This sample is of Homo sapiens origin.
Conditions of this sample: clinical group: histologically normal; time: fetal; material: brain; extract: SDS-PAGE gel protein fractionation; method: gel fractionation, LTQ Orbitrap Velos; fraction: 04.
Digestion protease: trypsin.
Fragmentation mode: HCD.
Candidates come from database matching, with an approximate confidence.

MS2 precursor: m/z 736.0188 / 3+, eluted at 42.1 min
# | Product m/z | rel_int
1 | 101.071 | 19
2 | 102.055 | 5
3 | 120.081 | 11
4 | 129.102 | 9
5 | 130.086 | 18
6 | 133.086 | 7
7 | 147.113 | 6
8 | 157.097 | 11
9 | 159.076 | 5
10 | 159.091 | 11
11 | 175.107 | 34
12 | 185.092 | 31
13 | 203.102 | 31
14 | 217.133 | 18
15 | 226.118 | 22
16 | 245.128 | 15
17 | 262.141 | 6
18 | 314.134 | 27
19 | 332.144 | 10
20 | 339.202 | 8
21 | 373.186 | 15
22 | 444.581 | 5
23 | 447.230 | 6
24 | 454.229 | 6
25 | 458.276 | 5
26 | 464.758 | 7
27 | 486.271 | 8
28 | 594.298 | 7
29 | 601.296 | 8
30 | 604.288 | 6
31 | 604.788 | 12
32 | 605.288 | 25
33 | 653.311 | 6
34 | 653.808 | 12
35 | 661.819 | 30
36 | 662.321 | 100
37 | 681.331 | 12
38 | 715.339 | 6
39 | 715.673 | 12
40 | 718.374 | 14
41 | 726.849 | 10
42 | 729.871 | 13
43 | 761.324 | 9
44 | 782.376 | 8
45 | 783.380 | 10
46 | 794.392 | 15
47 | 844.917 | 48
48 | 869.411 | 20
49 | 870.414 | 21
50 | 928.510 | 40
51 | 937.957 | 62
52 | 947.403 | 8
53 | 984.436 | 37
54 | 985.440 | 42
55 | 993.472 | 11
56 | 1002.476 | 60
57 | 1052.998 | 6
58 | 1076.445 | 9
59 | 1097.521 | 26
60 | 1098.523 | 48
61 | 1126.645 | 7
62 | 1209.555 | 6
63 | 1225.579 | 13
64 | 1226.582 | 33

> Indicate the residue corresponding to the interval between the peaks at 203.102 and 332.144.
Gap 129.042: glutamate (E), residue mass 129.043.

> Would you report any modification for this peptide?
Yes. Modification list: carbamidomethylation on C7.

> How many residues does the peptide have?
Peptide length = 18 residues.

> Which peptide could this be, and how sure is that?
TTEWTEC[+57.0215]RVDPLLSQQDK
How sure: 99%

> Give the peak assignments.
147.113 → y1 +K
262.141 → y2 +D
605.288 → y5 +SQQ
718.374 → y6 +L
928.510 → y8 +PL
464.758 → y8²⁺
729.871 → y12²⁺
794.392 → y13²⁺ +E
937.957 → y15²⁺ +WT
1002.476 → y16²⁺ +E
1052.998 → y17²⁺ +T
203.102 → b2 +TT
332.144 → b3 +E
129.102 → y1-H2O
130.086 → y1-NH3
993.472 → y16-H2O²⁺
185.092 → b2-H2O
314.134 → b3-H2O
175.107 → a2
101.071 → imm(Q)
102.055 → imm(E)
159.091 → imm(W)

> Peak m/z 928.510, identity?
mz=928.510; ion=y8; description=the last 8 residues (PLLSQQDK), charge 1+

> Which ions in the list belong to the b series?
b2 and b3.

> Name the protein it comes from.
Thrombospondin type-1 domain-containing protein 7A (THSD7A, Q9UPZ6), residues 429 to 446.